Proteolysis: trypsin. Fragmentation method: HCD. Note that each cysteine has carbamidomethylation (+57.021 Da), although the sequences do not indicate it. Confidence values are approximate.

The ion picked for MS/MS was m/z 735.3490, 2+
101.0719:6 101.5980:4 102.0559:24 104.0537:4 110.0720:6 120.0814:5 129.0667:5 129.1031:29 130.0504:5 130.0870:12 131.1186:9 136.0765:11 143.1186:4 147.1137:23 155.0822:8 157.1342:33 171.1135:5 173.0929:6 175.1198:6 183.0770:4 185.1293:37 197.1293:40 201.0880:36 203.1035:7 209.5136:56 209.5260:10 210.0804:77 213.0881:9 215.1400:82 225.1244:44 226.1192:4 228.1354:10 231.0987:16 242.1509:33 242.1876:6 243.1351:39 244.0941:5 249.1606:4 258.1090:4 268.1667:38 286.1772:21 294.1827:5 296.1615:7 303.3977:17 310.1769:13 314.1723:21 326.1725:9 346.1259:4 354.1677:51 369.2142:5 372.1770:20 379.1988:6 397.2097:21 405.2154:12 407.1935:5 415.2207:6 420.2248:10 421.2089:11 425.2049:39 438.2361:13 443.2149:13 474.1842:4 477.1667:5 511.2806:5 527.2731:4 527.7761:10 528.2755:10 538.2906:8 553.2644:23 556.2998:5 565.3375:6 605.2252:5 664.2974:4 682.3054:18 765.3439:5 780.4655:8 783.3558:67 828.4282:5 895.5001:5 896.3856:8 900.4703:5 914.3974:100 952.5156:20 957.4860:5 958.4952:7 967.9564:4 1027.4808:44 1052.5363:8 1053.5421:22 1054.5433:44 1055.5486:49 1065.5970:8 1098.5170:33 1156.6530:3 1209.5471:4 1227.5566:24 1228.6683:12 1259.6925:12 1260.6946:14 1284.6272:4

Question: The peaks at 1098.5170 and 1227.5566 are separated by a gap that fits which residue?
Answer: The distance between the peaks is 129.0396, which fits the residue mass of glutamate (E), 129.0426.

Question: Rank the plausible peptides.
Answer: ELEALMTEDQYK
Match probability: 0.99

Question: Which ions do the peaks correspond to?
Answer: 147.1137 -> y1, 310.1769 -> y2, 438.2361 -> y3, 553.2644 -> y4, 682.3054 -> y5, 783.3558 -> y6, 914.3974 -> y7, 1027.4808 -> y8, 1098.5170 -> y9, 1227.5566 -> y10, 243.1351 -> b2, 372.1770 -> b3, 443.2149 -> b4, 556.2998 -> b5, 129.1031 -> y1-18, 130.0870 -> y1-17, 420.2248 -> y3-18, 421.2089 -> y3-17, 664.2974 -> y5-18, 765.3439 -> y6-18, 896.3856 -> y7-18, 1209.5471 -> y10-18, 225.1244 -> b2-18, 354.1677 -> b3-18, 425.2049 -> b4-18, 538.2906 -> b5-18, 102.0559 -> a1, 215.1400 -> a2, 415.2207 -> a4, 157.1342 -> int. AL-28, 173.0929 -> int. EA-28, 183.0770 -> int. EA-18, 185.1293 -> int. AL, 201.0880 -> int. EA, 203.1035 -> int. TE-28, 213.0881 -> int. TE-18, 231.0987 -> int. TE, 244.0941 -> int. DQ, 296.1615 -> int. LEA-18, 314.1723 -> int. LEA, 346.1259 -> int. TED, 474.1842 -> int. TEDQ, 477.1667 -> int. MTED, 101.0719 -> Q immonium, 104.0537 -> M immonium, 136.0765 -> Y immonium